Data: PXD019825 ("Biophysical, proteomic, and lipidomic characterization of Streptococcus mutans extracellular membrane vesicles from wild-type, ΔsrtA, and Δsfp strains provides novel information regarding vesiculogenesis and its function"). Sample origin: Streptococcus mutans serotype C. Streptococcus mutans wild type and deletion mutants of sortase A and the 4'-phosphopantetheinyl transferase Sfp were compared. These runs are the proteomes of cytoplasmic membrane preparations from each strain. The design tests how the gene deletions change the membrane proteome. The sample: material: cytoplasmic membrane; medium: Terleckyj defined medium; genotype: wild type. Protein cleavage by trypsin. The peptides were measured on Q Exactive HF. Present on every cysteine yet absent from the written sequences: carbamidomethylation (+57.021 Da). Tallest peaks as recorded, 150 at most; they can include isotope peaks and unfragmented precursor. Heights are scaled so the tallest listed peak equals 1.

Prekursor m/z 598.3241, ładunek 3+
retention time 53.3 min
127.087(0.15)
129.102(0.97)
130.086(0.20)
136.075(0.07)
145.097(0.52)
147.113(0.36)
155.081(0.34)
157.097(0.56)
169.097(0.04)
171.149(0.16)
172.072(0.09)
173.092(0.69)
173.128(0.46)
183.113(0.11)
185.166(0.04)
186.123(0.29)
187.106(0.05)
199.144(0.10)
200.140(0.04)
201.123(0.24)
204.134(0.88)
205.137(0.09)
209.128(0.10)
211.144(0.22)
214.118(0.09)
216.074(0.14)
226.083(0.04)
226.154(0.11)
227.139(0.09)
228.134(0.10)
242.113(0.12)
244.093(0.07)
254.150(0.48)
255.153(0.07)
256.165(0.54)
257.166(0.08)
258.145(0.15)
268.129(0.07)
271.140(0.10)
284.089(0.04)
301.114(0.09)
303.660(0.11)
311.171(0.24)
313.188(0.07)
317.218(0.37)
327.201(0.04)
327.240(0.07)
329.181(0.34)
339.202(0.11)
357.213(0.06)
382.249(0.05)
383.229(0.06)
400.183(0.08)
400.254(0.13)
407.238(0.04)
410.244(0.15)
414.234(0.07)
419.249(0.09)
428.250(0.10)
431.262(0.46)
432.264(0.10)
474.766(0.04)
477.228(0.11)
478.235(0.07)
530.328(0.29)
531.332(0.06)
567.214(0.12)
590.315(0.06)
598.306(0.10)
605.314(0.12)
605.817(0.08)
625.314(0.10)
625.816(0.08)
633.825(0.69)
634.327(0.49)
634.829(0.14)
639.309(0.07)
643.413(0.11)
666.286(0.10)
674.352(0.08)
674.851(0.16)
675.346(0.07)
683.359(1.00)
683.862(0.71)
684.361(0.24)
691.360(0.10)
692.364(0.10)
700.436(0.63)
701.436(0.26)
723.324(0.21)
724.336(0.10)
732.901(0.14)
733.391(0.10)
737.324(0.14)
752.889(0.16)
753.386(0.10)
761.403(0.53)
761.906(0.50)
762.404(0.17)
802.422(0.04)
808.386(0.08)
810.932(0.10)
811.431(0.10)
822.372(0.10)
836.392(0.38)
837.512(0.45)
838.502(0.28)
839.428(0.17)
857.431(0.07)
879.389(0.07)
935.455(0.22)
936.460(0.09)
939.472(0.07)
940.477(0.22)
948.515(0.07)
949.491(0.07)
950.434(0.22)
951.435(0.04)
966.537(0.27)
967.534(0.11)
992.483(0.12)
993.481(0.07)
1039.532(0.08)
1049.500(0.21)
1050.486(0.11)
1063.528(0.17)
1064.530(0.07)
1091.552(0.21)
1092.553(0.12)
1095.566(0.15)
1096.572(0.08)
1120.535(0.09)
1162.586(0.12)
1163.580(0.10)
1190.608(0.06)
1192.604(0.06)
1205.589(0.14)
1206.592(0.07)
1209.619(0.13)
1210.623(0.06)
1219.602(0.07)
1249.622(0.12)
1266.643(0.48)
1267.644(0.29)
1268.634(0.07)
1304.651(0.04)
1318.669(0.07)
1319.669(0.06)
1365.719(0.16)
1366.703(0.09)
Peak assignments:
- y1-H2O, 129.102
- y1-NH3, 130.086
- a2, 145.097
- y1, 147.113
- b2-H2O, 155.081
- internal-VG, 157.097
- internal-VV-CO, 171.149
- internal-GN, 172.072
- b2, 173.092
- internal-TV-CO, 173.128
- internal-TV-H2O, 183.113
- y2-H2O, 186.123
- y2-NH3, 187.106
- internal-VV, 199.144
- internal-NL-CO, 200.140
- internal-TV, 201.123
- y2, 204.134
- y2 M+1, 205.137
- internal-VN, 214.118
- internal-NE-H2O, 226.083
- internal-NL, 228.134
- internal-NE, 244.093
- b3-H2O, 254.150
- b3-H2O M+1, 255.153
- internal-VGV, 256.165
- internal-VGV M+1, 257.166
- internal-TVG, 258.145
- internal-VGN, 271.140
- internal-GNE, 301.114
- b4-H2O, 311.171
- internal-GVVG, 313.188
- y3, 317.218
- internal-LVN, 327.201
- b4, 329.181
- internal-TVGV, 357.213
- internal-VGNE, 400.183
- a5, 400.254
- internal-HGLV, 407.238
- b5-H2O, 410.244
- y4-NH3, 414.234
- y8(2+), 419.249
- b5, 428.250
- y4, 431.262
- y4 M+1, 432.264
- y5, 530.328
- y5 M+1, 531.332
- y11(2+), 605.314
- y11(2+) M+1, 605.817
- y12-NH3(2+), 625.314
- y12-NH3(2+) M+1, 625.816
- y12(2+), 633.825
- y12(2+) M+1, 634.327
- y12(2+) M+2, 634.829
- y6, 643.413
- y13-H2O(2+), 674.352
- y13-NH3(2+), 674.851
- y13(2+), 683.359
- y13(2+) M+1, 683.862
- y13(2+) M+2, 684.361
- y7, 700.436
- y7 M+1, 701.436
- y15-NH3(2+), 752.889
- y15-NH3(2+) M+1, 753.386
- y15(2+), 761.403
- y15(2+) M+1, 761.906
- y15(2+) M+2, 762.404
- y16-NH3(2+), 802.422
- y16(2+), 810.932
- y16(2+) M+1, 811.431
- y9, 966.537
- y9 M+1, 967.534
- y11-NH3, 1192.604
- y11, 1209.619
- y11 M+1, 1210.623
- y12-NH3, 1249.622
- y12, 1266.643
- y12 M+1, 1267.644
- y13, 1365.719
Ranked matches:
* ATVGVVGNEQ[+0.9840]HGLVNLGK [very high]
PTMs: deamidation on Q10; Calculated mass: 1791.9479 Da; Precursor error: +1.4 ppm; Intensity explained: 70%; Cleavages seen: 15 of 17; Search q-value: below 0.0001; Organism: Streptococcus mutans; Neutral mass: 1791.950 Da